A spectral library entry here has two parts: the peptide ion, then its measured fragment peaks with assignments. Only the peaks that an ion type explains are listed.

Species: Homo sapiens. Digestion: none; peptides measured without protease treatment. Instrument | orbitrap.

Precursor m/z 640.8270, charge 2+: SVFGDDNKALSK
(120.079, 33) = imm(F)
(129.103, 13) = y1-H2O
(130.087, 4) = y1-NH3
(147.113, 10) = y1
(159.113, 53) = a2
(187.109, 27) = b2
(201.125, 5) = int(LS)
(234.145, 10) = y2
(347.228, 3) = y3
(418.267, 5) = y4
(474.243, 6) = y9++
(890.460, 5) = y8
(947.477, 19) = y9
(1094.542, 100) = y10
Confidence in the match: 99%

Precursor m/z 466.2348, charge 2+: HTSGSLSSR
(74.061, 2) = imm(T)
(110.072, 100) = imm(H)
(158.093, 2) = y1-NH3
(161.092, 2) = int(TS-CO)
(171.077, 7) = int(TS-H2O)
(175.120, 8) = y1
(189.088, 4) = int(TS)
(211.119, 5) = a2
(221.103, 3) = b2-H2O
(239.114, 24) = b2
(588.312, 7) = y6-H2O
(606.322, 7) = y6
(675.342, 3) = y7-H2O
(693.354, 51) = y7
(776.386, 5) = y8-H2O
(794.401, 48) = y8
(931.461, 57) = p
Confidence in the match: 99%

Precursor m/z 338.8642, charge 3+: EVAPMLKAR
(72.081, 29) = imm(V)
(84.046, 8) = imm(E-H2O)
(86.097, 16) = imm(L/I)
(102.056, 3) = a1
(104.053, 3) = imm(M)
(141.103, 5) = int(AP-CO)
(169.097, 5) = int(AP)
(175.120, 9) = y1
(201.106, 7) = int(PM-CO)
(201.124, 5) = a2
(211.109, 4) = b2-H2O
(229.100, 5) = int(PM)
(239.148, 4) = y6+++
(246.157, 3) = y2
(374.252, 9) = y3
(487.336, 29) = y4
(618.377, 39) = y5
(715.427, 100) = y6
(786.466, 35) = y7
Confidence in the match: 99%

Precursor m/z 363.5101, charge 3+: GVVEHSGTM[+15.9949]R
(84.045, 5) = imm(E-H2O)
(102.056, 4) = imm(E)
(110.072, 36) = imm(H)
(112.088, 4) = imm(R-NH3)
(129.103, 100) = a2
(157.097, 14) = b2
(159.077, 17) = int(GT)
(175.120, 17) = y1
(225.098, 5) = int(HS)
(249.098, 6) = int(EH-H2O)
(267.109, 5) = int(EH)
(343.656, 10) = y6-H2O++
(366.176, 6) = int(VEH)
(408.177, 11) = y7-H2O++
(416.225, 6) = y4-CH4SO
(480.222, 7) = y4
(503.259, 24) = y5-CH4SO
(567.255, 18) = y5
(640.317, 38) = y6-CH4SO
(704.315, 49) = y6
(833.361, 11) = y7
(868.428, 18) = y8-CH4SO
(932.425, 22) = y8
Confidence in the match: 99%